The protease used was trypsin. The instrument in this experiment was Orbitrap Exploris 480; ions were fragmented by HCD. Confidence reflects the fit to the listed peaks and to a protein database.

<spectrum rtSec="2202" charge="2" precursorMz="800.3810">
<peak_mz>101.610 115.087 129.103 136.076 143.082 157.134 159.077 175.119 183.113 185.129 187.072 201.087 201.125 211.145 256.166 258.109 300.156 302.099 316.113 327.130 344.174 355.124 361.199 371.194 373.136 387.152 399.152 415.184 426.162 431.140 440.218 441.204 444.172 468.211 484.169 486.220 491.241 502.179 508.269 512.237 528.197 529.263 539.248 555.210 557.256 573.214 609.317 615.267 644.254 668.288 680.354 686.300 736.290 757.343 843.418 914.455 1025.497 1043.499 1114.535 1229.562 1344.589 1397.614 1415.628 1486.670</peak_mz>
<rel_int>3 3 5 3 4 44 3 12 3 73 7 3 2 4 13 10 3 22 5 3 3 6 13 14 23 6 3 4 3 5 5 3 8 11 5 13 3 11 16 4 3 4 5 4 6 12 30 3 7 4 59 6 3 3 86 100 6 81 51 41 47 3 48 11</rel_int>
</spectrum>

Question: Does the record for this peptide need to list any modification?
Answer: Modifications to report: none.

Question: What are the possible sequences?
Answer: LAADDAEAYATFWR (99%)

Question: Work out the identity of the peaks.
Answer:
mz,ion
115.087,int(AA-CO)
136.076,immonium Y
143.082,int(AA)
157.134,a2
159.077,int(AD-CO)
175.119,y1
185.129,b2
187.072,int(AD)
201.087,int(AE)
256.166,b3
258.109,int(AAD)
302.099,int(ADD)
316.113,int(DAE)
344.174,y2-NH3
361.199,y2
371.194,b4
373.136,int(AADD)
387.152,int(DAEA)
431.140,int(DDAE)
468.211,b5-H2O
486.220,b5
491.241,y3-NH3
508.269,y3
529.263,a6
539.248,b6-H2O
557.256,b6
609.317,y4
668.288,b7-H2O
680.354,y5
686.300,b7
757.343,b8
843.418,y6
914.455,y7
1043.499,y8
1114.535,y9
1229.562,y10
1344.589,y11
1397.614,y12-H2O
1415.628,y12
1486.670,y13

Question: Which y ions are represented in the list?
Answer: y1, y2, y3, y4, y5, y6, y7, y8, y9, y10, y11, y12 and y13.

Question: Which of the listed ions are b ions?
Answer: b2, b3, b4, b5, b6, b7 and b8.